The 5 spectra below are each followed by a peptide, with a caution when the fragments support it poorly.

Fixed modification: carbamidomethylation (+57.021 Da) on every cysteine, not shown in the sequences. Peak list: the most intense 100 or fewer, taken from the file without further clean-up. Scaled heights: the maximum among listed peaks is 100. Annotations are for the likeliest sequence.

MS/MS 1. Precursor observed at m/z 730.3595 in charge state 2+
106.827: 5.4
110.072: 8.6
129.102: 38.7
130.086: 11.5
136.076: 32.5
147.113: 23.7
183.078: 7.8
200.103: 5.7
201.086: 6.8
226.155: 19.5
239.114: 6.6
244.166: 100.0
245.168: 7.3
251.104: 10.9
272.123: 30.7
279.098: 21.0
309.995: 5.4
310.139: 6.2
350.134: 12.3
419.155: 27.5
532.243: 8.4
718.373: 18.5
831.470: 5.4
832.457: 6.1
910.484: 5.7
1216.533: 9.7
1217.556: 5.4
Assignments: y_1 = 147.113, y_2 = 244.166, b_2 = 279.098, b_3 = 350.134, b_11 = 1216.533, y_1-H2O = 129.102, y_1-NH3 = 130.086, y_2-H2O = 226.155, b_4-H2O = 419.155, b_5-H2O = 532.243, a_2 = 251.104, internal EA-H2O = 183.078, internal EA = 201.086, internal TH = 239.114, H immonium = 110.072, Y immonium = 136.076, y_2+i = 245.168
Putative peptide: [+27.9949]-SYASIITHEADPK (prob. 30%); S[+27.9949]YASIITHEADPK (prob. 5%)
Precursor neutral mass: 1458.704 Da

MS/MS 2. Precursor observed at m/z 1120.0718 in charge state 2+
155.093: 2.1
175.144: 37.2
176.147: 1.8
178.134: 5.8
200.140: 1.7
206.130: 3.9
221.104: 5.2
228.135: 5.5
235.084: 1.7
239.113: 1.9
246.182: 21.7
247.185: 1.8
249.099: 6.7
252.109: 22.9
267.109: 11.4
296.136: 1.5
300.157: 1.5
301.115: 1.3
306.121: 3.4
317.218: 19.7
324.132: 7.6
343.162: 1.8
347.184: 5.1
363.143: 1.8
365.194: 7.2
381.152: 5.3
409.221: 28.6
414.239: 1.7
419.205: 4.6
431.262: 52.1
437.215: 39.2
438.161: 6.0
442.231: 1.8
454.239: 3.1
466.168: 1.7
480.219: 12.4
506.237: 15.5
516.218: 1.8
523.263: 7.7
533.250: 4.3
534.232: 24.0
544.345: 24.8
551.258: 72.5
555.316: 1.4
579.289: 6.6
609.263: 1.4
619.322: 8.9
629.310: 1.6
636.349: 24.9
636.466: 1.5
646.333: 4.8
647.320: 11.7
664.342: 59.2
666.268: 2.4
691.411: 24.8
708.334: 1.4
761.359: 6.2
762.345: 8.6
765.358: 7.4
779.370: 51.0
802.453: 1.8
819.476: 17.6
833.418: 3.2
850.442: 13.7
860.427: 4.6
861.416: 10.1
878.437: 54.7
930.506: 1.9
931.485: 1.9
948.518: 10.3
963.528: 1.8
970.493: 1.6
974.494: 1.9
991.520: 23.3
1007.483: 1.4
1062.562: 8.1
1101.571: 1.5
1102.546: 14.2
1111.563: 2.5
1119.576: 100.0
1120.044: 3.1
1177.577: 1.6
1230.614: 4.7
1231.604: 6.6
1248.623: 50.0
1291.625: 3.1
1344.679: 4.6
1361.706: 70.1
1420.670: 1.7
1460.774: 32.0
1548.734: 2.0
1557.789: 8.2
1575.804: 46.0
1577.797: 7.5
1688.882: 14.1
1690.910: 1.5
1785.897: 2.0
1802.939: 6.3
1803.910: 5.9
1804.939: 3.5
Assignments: -
Putative peptide: not identified
Precursor neutral mass: 2238.129 Da

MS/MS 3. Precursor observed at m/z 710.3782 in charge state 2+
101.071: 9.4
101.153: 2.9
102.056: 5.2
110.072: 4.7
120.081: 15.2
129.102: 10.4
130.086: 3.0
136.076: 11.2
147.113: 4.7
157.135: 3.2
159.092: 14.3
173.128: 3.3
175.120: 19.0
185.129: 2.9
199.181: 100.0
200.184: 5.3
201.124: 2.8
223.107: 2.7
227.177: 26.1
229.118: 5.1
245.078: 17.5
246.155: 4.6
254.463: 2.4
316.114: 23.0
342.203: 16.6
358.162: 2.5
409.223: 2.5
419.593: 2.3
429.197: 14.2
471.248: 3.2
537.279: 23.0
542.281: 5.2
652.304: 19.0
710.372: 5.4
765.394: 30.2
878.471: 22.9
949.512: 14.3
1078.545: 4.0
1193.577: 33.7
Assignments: y_1 = 147.113, y_7 = 949.512, y_8 = 1078.545, y_9 = 1193.577, b_2 = 227.177, b_3 = 342.203, b_4 = 471.248, y_1-H2O = 129.102, y_1-NH3 = 130.086, a_2 = 199.181, internal IS[+27.9949]-CO = 201.124, internal IS[+27.9949] = 229.118, internal S[+27.9949]E = 245.078, internal IS[+27.9949]E = 358.162, Q immonium = 101.071, E immonium = 102.056, H immonium = 110.072, a_2+i = 200.184
Putative peptide: IIS[+27.9949]EIMRHQHK (prob. 35%)
Precursor neutral mass: 1418.742 Da

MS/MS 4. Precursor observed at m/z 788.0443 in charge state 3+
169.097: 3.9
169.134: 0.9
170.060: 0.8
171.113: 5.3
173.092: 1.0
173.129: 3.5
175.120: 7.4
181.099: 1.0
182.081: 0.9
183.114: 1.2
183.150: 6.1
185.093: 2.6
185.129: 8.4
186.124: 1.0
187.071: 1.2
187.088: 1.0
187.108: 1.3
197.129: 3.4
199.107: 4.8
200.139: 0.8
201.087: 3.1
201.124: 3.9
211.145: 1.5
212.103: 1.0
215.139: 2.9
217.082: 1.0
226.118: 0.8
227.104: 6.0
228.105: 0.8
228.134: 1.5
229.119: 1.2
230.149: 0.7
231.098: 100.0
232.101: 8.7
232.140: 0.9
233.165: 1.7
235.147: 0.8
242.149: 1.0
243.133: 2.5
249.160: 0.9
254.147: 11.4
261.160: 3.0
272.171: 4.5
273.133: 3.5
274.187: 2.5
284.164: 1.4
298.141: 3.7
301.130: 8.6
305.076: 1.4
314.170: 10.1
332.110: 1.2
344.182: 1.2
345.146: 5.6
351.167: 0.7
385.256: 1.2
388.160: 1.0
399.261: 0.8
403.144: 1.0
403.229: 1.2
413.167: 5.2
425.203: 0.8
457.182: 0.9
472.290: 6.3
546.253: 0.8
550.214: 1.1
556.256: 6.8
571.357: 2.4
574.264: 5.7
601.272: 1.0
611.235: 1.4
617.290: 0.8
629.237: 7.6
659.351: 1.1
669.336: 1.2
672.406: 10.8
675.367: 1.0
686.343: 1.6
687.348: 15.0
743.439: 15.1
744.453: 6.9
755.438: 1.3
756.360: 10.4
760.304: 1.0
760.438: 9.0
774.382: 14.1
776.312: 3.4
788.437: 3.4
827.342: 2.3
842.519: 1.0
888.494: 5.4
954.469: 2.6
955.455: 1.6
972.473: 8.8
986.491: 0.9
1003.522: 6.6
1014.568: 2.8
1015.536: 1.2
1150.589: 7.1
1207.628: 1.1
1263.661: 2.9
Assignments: y_2 = 231.098, y_3 = 344.182, b_2 = 301.130, b_3 = 388.160, b_5 = 574.264, b_6 = 687.348, b_7 = 774.382, b_9 = 972.473, b_4-H2O = 457.182, b_5-H2O = 556.256, b_6-H2O = 669.336, b_9-H2O = 954.469, a_2 = 273.133, a_6 = 659.351, internal SV-H2O = 169.097, internal PT-CO = 171.113, internal EA-CO = 173.092, internal LS-CO = 173.129, internal PT-H2O = 181.099, internal LS-H2O = 183.114, internal LP-CO = 183.150, internal SP = 185.093, internal IA = 185.129, internal AD = 187.071, internal SV = 187.108, internal PT = 199.107, internal EA = 201.087, internal LS = 201.124, internal LP = 211.145, internal DT = 217.082, internal PE = 227.104, internal FI-CO = 233.165, internal FI = 261.160, internal PEA = 298.141, internal DTD = 332.110, internal ADTD = 403.144, internal PEAD = 413.167, internal PTPE = 425.203, internal PE+i = 228.105, y_2+i = 232.101
Putative peptide: HYSSVLSPTPEADTDFIASLPD (prob. 90%)
Intensity explained: 57%
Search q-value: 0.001
Precursor neutral mass: 2361.111 Da

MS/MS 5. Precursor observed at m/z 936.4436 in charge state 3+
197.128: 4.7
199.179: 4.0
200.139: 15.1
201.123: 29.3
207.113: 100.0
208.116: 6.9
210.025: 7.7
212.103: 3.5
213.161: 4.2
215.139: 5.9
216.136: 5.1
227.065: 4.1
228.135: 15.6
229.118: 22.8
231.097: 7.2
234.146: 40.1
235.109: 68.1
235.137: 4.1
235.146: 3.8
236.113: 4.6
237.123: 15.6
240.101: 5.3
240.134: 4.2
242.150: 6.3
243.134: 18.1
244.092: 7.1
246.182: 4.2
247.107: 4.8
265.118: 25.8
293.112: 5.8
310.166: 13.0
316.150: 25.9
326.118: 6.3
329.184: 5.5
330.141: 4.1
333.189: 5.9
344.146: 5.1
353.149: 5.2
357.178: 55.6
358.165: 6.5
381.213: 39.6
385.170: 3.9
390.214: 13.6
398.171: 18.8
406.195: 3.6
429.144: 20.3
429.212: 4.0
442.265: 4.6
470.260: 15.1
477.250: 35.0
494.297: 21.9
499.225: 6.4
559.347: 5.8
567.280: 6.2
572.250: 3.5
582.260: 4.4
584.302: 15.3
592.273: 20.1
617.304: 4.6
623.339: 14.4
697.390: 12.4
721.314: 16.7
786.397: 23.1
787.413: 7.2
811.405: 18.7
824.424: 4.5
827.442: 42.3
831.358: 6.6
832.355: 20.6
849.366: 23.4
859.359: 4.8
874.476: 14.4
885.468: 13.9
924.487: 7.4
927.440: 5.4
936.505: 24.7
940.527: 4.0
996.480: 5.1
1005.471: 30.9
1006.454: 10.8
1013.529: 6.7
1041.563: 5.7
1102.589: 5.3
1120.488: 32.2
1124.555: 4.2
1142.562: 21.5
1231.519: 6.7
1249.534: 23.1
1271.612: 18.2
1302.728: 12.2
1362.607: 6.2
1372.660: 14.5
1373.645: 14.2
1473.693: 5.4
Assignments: y_2 = 333.189, y_3 = 390.214, y_4 = 477.250, y_5 = 592.273, y_6 = 721.314, y_7 = 849.366, y_9 = 1005.471, y_10 = 1120.488, y_11 = 1249.534, y_12 = 1362.607, b_2 = 229.118, b_3 = 357.178, b_4 = 470.260, b_5 = 584.302, b_6 = 697.390, b_8 = 927.440, b_13 = 1372.660, y_7-H2O = 831.358, y_7-NH3 = 832.355, y_11-H2O = 1231.519, b_5-NH3 = 567.280, a_2 = 201.123, a_3 = 329.184, a_4 = 442.265, internal DLS = 316.150, internal LDD = 344.146
Putative peptide: LDQINLDDLSGTSALEDGVQEDSGWK at M+2 (prob. 99%)
Intensity explained: 35%
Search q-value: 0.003
Precursor neutral mass: 2806.309 Da (M+2 peak)

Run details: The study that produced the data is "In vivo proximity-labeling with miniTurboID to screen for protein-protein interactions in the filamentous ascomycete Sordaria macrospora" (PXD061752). The sample derives from Sordaria macrospora. Mycelium grown 3 days in BMM, biotin pulse; lysis, Strep-Tactin affinity capture of biotinylated proteins, SDS-PAGE, in-gel trypsin digestion, C18 StageTips; nanoLC C18 on Q Exactive HF, data-dependent top10 HCD; MaxQuant LFQ. Digest: trypsin. The experiment used Q Exactive HF as its mass spectrometer. Charge deconvolution was applied to those fragments whose charge was readable.